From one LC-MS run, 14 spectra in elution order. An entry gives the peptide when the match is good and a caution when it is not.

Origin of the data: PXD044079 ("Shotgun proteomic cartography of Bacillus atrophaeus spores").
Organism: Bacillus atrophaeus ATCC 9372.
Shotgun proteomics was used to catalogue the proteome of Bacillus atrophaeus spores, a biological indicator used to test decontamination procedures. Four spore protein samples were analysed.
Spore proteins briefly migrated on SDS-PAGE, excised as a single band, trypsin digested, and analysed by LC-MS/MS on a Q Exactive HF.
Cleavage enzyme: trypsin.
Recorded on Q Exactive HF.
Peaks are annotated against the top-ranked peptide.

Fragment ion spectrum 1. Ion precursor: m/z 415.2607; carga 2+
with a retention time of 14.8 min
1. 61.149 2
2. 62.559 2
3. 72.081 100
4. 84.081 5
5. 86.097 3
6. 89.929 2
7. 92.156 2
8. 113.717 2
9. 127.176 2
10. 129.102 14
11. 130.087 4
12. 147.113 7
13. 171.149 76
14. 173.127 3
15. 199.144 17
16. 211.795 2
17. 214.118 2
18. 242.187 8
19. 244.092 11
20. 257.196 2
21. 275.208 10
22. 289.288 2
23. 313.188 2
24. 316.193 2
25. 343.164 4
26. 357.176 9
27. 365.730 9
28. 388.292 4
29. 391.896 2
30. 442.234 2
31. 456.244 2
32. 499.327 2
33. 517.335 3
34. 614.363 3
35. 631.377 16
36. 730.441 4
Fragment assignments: 147.113 y1, 275.208 y2, 388.292 y3, 517.335 y4, 631.377 y5, 316.193 y5^2, 730.441 y6, 365.730 y6^2, 199.144 b2, 313.188 b3, 442.234 b4, 129.102 y1-H2O, 130.087 y1-NH3, 257.196 y2-H2O, 499.327 y4-H2O, 171.149 a2, 214.118 VN internal, 242.187 LK internal, 244.092 NE internal, 343.164 VNE internal, 357.176 NEL internal, 456.244 VNEL internal, 72.081 Imm-V, 84.081 Imm-K-NH3, 86.097 Imm-L/I
Plausible peptides:
- VVNELKK (prob. 0.99)
Explained intensity: 93%
Protein match: Glycerol dehydrogenase (gldA, A0ABM5LTC0)
Location: 83-89

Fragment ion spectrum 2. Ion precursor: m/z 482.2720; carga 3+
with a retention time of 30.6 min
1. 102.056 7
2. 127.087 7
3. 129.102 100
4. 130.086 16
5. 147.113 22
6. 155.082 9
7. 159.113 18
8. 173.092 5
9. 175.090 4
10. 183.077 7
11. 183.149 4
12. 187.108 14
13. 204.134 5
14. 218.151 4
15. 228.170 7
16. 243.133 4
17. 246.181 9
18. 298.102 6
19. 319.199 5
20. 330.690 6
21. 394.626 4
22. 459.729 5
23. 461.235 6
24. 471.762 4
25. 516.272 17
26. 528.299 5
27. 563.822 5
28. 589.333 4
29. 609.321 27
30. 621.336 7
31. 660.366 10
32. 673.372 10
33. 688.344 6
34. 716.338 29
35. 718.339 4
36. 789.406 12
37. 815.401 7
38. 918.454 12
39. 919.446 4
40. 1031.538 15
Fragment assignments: 147.113 y1, 204.134 y2, 461.235 y4, 589.333 y5, 660.366 y6, 330.690 y6^2, 789.406 y7, 918.454 y8, 459.729 y8^2, 1031.538 y9, 516.272 y9^2, 609.321 y11^2, 673.372 y12^2, 228.170 b2, 621.336 b11^2, 129.102 y1-H2O, 130.086 y1-NH3, 187.108 y2-NH3, 243.133 LE internal, 102.056 Imm-E
Plausible peptides:
- VKSVLEEAKEQGK (prob. 0.99)
Explained intensity: 67%
Protein match: Alkaline phosphatase 4 (BATR1942_02305, A0ABM5LUH3)
Location: 132-144

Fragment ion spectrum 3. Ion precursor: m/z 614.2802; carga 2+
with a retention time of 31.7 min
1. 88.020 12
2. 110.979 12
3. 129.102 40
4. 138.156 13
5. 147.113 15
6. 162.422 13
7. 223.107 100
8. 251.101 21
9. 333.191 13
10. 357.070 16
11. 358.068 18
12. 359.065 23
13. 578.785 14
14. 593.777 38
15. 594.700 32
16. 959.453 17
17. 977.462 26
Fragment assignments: 147.113 y1, 333.191 y2, 977.462 y7, 251.101 b2, 129.102 y1-H2O, 959.453 y7-H2O, 223.107 a2
Plausible peptides:
- SYEEEKEWK (prob. 0.90)
Explained intensity: 55%
Protein match: ABC transporter ATP-binding protein (BATR1942_00495, A0ABM5LT88)
Location: 562-570

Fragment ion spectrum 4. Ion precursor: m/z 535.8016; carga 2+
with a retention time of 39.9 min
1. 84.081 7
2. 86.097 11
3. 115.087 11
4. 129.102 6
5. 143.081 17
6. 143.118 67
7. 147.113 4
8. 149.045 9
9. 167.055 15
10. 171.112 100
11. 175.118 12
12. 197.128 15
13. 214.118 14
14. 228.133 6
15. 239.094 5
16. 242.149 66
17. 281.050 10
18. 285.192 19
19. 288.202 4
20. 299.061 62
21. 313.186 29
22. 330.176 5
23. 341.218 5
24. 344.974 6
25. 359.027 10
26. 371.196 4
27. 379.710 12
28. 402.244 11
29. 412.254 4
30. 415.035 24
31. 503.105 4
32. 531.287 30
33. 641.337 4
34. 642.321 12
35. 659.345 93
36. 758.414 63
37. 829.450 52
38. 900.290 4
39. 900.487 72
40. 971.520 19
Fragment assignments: 175.118 y1, 288.202 y2, 402.244 y3, 531.287 y4, 659.345 y5, 330.176 y5^2, 758.414 y6, 379.710 y6^2, 829.450 y7, 900.487 y8, 971.520 y9, 171.112 b2, 242.149 b3, 313.186 b4, 412.254 b5, 641.337 y5-H2O, 642.321 y5-NH3, 371.196 y6-NH3^2, 143.118 a2, 285.192 a4, 115.087 AA-CO internal, 143.081 AA internal, 214.118 AAA internal, 228.133 VQ internal, 86.097 Imm-L/I
Plausible peptides:
- VAAAVQENIR (prob. 0.99)
Explained intensity: 80%
Protein match: Asp23/Gls24 family envelope stress response protein (BATR1942_10480, A0ABN3ZDZ0)
Location: 90-99

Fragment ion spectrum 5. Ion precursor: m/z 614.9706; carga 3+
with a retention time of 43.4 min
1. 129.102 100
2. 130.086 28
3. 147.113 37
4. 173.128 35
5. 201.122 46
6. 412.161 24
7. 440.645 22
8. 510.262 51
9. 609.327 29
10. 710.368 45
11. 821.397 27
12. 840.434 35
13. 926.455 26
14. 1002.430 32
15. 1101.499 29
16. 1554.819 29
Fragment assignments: 147.113 y1, 510.262 y4, 609.327 y5, 710.368 y6, 926.455 y8, 201.122 b2, 129.102 y1-H2O, 130.086 y1-NH3, 821.397 y7-H2O, 173.128 a2
Plausible peptides:
- VTVKDTESGSETVYEAK (prob. 0.90)
Explained intensity: 71%
Protein match: L-lysine N6-monooxygenase MbtG (BATR1942_02540, A0ABM5LUN7)
Location: 128-144

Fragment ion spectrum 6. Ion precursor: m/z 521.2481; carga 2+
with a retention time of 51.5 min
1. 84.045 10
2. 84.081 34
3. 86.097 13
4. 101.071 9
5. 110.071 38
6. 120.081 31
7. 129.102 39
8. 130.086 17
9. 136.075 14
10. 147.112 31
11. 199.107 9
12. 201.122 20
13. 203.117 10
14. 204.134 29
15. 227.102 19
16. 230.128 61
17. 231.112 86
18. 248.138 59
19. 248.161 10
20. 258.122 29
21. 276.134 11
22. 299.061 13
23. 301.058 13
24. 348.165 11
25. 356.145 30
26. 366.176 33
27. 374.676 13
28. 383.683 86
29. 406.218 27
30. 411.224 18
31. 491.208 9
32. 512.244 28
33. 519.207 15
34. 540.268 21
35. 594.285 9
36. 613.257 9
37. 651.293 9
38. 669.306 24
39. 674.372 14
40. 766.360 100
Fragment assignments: 147.112 y1, 248.161 y2, 411.224 y3, 540.268 y4, 669.306 y5, 766.360 y6, 383.683 y6^2, 276.134 b2, 129.102 y1-H2O, 130.086 y1-NH3, 651.293 y5-H2O, 374.676 y6-H2O^2, 258.122 b2-H2O, 613.257 b5-H2O, 101.071 a1, 248.138 a2, 512.244 p-H2O^2, 199.107 PE-CO internal, 227.102 PE internal, 356.145 PEE internal, 519.207 PEEY internal, 84.045 Imm-E-H2O, 84.081 Imm-K-NH3, 120.081 Imm-F, 136.075 Imm-Y
Plausible peptides:
- QFPEEYTK (prob. 0.99)
Explained intensity: 64%
Protein match: Global transcriptional regulator CodY (codY, A0ABM5LW92)
Location: 70-77

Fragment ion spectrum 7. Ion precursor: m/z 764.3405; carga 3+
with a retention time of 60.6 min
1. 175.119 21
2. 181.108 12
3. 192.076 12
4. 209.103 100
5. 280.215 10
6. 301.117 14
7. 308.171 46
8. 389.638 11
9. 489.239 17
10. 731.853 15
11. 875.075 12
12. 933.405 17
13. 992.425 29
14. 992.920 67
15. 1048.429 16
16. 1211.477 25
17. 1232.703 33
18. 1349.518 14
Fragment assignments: 175.119 y1, 489.239 y4, 933.405 y8, 1048.429 y9, 992.425 y16^2, 209.103 b2, 308.171 b3, 992.920 b17-NH3^2, 181.108 a2
Plausible peptides:
- AHVPFVEYHYDSQNDQADR (prob. 0.90)
Explained intensity: 69%
Protein match: Hydrolase (BATR1942_13100, A0ABM5M026)
Location: 56-74

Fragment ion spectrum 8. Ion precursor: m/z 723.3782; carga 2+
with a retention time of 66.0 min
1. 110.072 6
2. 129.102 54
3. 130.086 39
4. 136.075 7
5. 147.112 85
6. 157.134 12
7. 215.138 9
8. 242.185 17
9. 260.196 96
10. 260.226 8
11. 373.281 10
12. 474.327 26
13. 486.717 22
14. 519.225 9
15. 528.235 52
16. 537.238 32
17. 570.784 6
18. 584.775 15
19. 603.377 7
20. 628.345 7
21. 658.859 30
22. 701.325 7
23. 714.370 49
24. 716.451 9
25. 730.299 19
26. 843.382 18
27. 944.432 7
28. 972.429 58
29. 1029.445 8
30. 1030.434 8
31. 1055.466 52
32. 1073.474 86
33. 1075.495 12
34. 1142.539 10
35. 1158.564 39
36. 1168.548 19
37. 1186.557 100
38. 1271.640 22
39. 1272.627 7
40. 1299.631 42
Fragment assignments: 147.112 y1, 260.196 y2, 373.281 y3, 474.327 y4, 603.377 y5, 716.451 y6, 658.859 y11^2, 730.299 b6, 843.382 b7, 972.429 b8, 486.717 b8^2, 1073.474 b9, 537.238 b9^2, 1186.557 b10, 1299.631 b11, 129.102 y1-H2O, 130.086 y1-NH3, 242.185 y2-H2O, 1055.466 b9-H2O, 528.235 b9-H2O^2, 1168.548 b10-H2O, 584.775 b10-H2O^2, 944.432 a8, 1158.564 a10, 1271.640 a11, 714.370 p-H2O^2, 215.138 TI internal
Plausible peptides:
- EGREEEIETIIK (prob. 0.99)
Explained intensity: 90%
Protein match: NADH-dependent flavin oxidoreductase (BATR1942_10410, A0ABN3ZAP5)
Location: 333-344

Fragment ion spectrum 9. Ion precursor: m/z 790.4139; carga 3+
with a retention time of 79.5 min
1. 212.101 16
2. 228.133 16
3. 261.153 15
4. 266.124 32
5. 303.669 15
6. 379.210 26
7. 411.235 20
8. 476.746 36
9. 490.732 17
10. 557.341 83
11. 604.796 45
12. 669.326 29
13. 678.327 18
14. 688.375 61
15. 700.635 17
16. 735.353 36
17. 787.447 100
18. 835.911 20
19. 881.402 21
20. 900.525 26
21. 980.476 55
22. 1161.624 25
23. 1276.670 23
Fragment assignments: 557.341 y5, 688.375 y6, 787.447 y7, 900.525 y8, 1161.624 y10, 1276.670 y11, 266.124 b3, 379.210 b4, 881.402 b9, 980.476 b10, 604.796 b12^2, 678.327 b13^2, 735.353 b14^2, 669.326 b13-H2O^2, 212.101 PN internal, 228.133 NI internal, 411.235 PNAK internal
Plausible peptides:
- AGHIKSDDGVLDFNIVMPNAKK (prob. 0.99)
Explained intensity: 84%
Protein match: Organic hydroperoxide resistance reductase B (BATR1942_04270, A0ABM5LV27)
Location: 16-37

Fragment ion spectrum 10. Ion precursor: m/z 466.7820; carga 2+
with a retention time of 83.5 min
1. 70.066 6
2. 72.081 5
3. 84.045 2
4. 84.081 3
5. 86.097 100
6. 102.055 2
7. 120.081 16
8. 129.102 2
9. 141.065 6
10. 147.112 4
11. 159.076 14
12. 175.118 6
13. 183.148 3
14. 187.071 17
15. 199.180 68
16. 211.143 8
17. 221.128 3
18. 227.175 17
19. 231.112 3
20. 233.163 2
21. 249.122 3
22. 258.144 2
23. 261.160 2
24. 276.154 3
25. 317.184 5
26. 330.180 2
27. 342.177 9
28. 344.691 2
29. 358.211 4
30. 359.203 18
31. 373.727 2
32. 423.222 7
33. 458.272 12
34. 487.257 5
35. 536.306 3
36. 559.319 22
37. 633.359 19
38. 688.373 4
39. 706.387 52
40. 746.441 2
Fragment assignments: 175.118 y1, 359.203 y3, 458.272 y4, 559.319 y5, 706.387 y6, 227.175 b2, 342.177 y3-NH3, 221.128 y4-NH3^2, 688.373 y6-H2O, 344.691 y6-H2O^2, 199.180 a2, 231.112 FT-H2O internal, 233.163 IF-CO internal, 249.122 FT internal, 261.160 IF internal, 70.066 Imm-P, 72.081 Imm-V, 86.097 Imm-L/I, 120.081 Imm-F
Plausible peptides:
- LIFTVPSR (prob. 0.99)
Explained intensity: 75%
Protein match: Large ribosomal subunit assembly factor BipA (bipA, A0ABM5LW21)
Location: 441-448
Probable co-eluting peptide: GELPLFEK, charge 2, m/z 466.76; its peaks: 147.112 y1, 187.071 b2, 276.154 y2, 423.222 y3, 536.306 y4, 633.359 y5, 746.441 y6

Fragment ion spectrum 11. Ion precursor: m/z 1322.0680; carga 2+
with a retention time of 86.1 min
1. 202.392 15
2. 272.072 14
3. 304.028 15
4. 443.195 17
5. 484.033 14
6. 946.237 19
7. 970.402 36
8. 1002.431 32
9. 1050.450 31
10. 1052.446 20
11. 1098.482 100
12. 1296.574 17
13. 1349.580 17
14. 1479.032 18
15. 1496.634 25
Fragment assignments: 1098.482 b8, 1296.574 b10, 1496.634 b12, 1050.450 b17^2
Plausible peptides:
- FKSHC(cam)FYQPTAETC(cam)ENVYNTF (prob. 0.60)
- none of these (prob. 0.40)

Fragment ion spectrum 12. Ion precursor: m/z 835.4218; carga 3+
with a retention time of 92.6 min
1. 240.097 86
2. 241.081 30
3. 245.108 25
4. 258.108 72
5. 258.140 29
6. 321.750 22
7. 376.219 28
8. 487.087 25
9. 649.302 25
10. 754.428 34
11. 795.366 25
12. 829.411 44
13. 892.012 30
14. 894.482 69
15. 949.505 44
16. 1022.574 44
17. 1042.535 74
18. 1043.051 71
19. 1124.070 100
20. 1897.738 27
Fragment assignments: 376.219 y3, 894.482 y7, 1022.574 y8, 949.505 y15^2, 1042.535 y17^2, 1124.070 y18^2, 258.108 b2, 258.140 y2-NH3, 240.097 b2-H2O, 241.081 b2-NH3, 829.411 p-H2O^3
Plausible peptides:
- EQYGEDYLKEQVKYELLTQK (prob. 0.90)
Explained intensity: 69%
Protein match: Foldase protein PrsA (prsA, A0ABM5LUI5)
Location: 94-113

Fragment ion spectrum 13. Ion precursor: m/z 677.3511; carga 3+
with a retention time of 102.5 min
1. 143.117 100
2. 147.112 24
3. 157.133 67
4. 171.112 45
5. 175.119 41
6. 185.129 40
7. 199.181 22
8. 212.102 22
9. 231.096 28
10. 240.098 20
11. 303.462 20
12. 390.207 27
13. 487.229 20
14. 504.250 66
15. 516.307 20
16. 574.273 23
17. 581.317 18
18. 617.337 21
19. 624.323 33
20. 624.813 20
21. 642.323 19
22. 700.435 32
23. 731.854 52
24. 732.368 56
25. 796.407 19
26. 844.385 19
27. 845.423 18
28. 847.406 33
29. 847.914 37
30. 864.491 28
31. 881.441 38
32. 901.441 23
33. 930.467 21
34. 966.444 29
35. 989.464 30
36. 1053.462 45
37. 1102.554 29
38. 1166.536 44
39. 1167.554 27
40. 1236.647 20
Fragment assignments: 147.112 y1, 1053.462 y9, 930.467 y17^2, 171.112 b2, 864.491 b9, 1236.647 b13, 390.207 y3-NH3, 989.464 y9-CH4SO, 1102.554 y10-CH4SO, 143.117 a2
Plausible peptides:
- GIVSVASHIIGSDMQQM(ox)IK (prob. 0.45)
- GIVSVASHIIGSDM(ox)QQMIK (prob. 0.40)
Protein match: 4-hydroxy-tetrahydrodipicolinate synthase (dapA, A0ABN3ZCG7)
Location: 202-220

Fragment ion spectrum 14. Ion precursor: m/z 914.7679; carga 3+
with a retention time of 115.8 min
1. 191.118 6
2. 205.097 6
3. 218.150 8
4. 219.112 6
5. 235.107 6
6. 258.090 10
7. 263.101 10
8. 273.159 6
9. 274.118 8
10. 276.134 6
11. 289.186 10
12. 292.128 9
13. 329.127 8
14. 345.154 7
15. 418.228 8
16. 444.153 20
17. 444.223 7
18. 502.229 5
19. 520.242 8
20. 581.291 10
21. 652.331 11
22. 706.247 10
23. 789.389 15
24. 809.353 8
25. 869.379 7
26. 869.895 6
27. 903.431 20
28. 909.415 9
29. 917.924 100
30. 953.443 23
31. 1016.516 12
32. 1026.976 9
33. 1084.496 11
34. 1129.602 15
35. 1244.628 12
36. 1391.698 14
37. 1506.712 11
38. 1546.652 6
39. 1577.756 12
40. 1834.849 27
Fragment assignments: 218.150 y2, 289.186 y3, 418.228 y4, 581.291 y5, 652.331 y6, 789.389 y7, 903.431 y8, 1016.516 y9, 1129.602 y10, 1244.628 y11, 1391.698 y12, 1506.712 y13, 1577.756 y14, 1834.849 y16, 917.924 y16^2, 953.443 y17^2, 1026.976 y18^2, 1084.496 y19^2, 909.415 y16-NH3^2, 444.223 b5-H2O, 191.118 AF-CO internal, 205.097 FG internal, 219.112 AF internal, 235.107 AY internal, 258.090 PC(cam) internal, 263.101 DF internal, 274.118 FGS-H2O internal, 276.134 AFG internal, 292.128 FGS internal, 329.127 APC(cam) internal, 444.153 PC(cam)AD internal, 706.247 PC(cam)ADFD internal
Plausible peptides:
- VAFGSIDFAPC(cam)ADFDLLNHAYEAAK (prob. 0.99)
Explained intensity: 89%
Protein match: Purine nucleoside phosphorylase DeoD-type (deoD, A0ABM5LY25)
Location: 118-142